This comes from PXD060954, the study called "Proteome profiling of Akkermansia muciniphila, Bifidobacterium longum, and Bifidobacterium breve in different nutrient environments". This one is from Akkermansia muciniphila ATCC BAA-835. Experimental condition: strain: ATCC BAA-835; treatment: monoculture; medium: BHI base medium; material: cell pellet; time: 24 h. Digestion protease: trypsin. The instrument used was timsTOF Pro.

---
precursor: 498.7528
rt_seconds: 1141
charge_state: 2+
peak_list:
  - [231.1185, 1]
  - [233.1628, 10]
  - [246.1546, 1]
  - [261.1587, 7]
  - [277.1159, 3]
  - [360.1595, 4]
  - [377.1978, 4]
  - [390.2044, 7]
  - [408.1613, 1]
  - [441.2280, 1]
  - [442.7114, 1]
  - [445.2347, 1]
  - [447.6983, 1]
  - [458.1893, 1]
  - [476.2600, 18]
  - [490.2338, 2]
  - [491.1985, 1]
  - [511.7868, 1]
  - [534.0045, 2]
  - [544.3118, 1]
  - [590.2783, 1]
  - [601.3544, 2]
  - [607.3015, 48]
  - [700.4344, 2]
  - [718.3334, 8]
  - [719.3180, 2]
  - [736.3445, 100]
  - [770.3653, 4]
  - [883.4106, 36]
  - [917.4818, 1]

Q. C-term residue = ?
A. It is arginine (R).

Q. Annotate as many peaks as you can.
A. 233.1628 (a2+), 246.1546 (y2+), 261.1587 (b2+), 277.1159 (internal-FE), 360.1595 (y6-NH3++), 377.1978 (y3+), 390.2044 (b3+), 476.2600 (y4+), 490.2338 (parent-NH3++), 491.1985 (internal-EMVM), 590.2783 (y5-NH3+), 607.3015 (y5+), 718.3334 (y6-H2O+), 719.3180 (y6-NH3+), 736.3445 (y6+), 883.4106 (y7+)

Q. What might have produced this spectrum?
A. LFEMVMAR [99%]